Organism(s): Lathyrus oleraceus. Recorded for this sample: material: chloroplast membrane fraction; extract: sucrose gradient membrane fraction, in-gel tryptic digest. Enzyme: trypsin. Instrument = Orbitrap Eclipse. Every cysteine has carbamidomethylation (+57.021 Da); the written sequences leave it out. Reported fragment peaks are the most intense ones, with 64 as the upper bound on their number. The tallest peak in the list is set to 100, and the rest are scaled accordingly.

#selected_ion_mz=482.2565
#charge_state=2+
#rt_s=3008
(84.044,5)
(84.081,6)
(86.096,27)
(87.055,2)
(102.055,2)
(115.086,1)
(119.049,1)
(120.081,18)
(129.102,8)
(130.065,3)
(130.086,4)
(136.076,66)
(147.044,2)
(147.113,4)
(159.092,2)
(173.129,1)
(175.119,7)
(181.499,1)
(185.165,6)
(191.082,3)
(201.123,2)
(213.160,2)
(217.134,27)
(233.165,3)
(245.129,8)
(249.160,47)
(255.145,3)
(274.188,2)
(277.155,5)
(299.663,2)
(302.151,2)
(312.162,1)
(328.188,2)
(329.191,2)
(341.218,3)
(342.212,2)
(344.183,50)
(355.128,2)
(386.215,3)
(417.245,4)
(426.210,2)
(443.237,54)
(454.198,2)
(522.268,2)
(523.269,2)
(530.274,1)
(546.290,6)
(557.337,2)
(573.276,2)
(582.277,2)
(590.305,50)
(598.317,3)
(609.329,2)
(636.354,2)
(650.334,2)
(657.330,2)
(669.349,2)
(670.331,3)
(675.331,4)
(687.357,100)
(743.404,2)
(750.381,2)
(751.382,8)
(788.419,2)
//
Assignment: YLPFGGGPR
Match confidence: 99%
PTMs: none
Formula: C46H66N12O11
Precursor mass error: +1.1 ppm
Cleavages seen: 6 of 8
Source protein: Protein LUTEIN DEFICIENT 5, chloroplastic (KIW84_033458, A0A9D4XWY2)
Location: 530-538
Organism: Pisum sativum
Marked peaks: 687.357 -> y7, 136.076 -> Y immonium, 443.237 -> y5, 590.305 -> y6, 344.183 -> y7++, 249.160 -> a2, 217.134 -> internal PF-CO, 86.096 -> L/I immonium, 120.081 -> F immonium, 245.129 -> internal PF, 175.119 -> y1, 277.155 -> b2, 386.215 -> y4, 670.331 -> y7-NH3, 255.145 -> y2-NH3, 426.210 -> y5-NH3, 573.276 -> y6-NH3, 329.191 -> y3, 302.151 -> internal PFG